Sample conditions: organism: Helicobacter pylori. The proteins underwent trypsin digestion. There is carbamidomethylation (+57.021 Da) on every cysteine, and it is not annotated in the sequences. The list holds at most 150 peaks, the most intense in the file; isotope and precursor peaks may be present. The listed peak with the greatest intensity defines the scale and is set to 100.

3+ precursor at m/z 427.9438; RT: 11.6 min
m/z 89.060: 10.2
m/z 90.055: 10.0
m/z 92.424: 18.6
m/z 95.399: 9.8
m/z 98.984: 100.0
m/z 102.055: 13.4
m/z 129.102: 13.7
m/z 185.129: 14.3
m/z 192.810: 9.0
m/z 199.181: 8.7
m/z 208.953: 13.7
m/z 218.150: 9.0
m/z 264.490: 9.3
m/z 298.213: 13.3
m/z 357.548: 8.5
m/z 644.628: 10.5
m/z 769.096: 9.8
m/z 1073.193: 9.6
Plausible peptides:
- IALILAEILNKA (90%)
Modified residues: none | Elemental formula: C60H108N14O16 | Calculated monoisotopic mass: 1280.8068 Da | Precursor error: +2.2 ppm | Intensity explained: 21% | Bonds covered: 4 of 11 | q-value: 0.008 | Taxon: Helicobacter pylori | Observed mass: 1280.810 Da
Explained peaks: y1 90.06, y2 218.15, b2 185.13, b3 298.21, imm(E) 102.06